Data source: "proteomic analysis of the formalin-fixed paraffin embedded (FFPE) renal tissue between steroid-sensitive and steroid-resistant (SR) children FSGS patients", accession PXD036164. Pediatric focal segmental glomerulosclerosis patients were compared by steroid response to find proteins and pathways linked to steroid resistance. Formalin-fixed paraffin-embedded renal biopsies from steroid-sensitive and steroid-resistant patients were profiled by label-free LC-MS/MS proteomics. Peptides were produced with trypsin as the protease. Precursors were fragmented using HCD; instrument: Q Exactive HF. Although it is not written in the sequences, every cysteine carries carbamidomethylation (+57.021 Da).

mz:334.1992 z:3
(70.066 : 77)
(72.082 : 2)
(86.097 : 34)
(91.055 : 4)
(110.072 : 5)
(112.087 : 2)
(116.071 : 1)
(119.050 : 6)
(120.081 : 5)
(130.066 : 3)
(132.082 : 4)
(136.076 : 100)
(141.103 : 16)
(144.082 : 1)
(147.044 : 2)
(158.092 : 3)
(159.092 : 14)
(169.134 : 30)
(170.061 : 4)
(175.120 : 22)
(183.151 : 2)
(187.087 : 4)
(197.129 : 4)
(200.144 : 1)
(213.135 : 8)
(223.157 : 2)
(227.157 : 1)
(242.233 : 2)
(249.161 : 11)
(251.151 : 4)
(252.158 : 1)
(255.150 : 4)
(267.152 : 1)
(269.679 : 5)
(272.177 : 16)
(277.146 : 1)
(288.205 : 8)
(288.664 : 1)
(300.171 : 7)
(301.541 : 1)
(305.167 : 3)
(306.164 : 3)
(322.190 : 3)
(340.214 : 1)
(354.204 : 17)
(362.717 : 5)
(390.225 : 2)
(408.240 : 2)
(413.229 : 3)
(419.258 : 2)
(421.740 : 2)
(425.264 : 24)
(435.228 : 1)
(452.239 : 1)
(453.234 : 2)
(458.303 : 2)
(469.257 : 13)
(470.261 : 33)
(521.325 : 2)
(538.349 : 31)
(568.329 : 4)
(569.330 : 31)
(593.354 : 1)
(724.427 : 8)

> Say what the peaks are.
[(175.120, "y(1) +R"), (288.205, "y(2) +L"), (425.264, "y(3) +H"), (213.135, "y(3)++"), (538.349, "y(4) +L"), (269.679, "y(4)++"), (724.427, "y(5) +W"), (362.717, "y(5)++"), (419.258, "y(6)++ +L"), (158.092, "y(1)-NH3"), (408.240, "y(3)-NH3"), (521.325, "y(4)-NH3"), (354.204, "y(5)-NH3++"), (249.161, "a(2)"), (223.157, "internal LH-CO"), (251.151, "internal LH"), (272.177, "internal LW-CO"), (300.171, "internal LW"), (86.097, "L/I immonium"), (110.072, "H immonium"), (112.087, "R-NH3 immonium"), (136.076, "Y immonium"), (159.092, "W immonium")]

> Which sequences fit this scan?
YLWLHLR, probability 0.99

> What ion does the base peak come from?
m/z 136.076 = Y immonium; the immonium ion of tyrosine.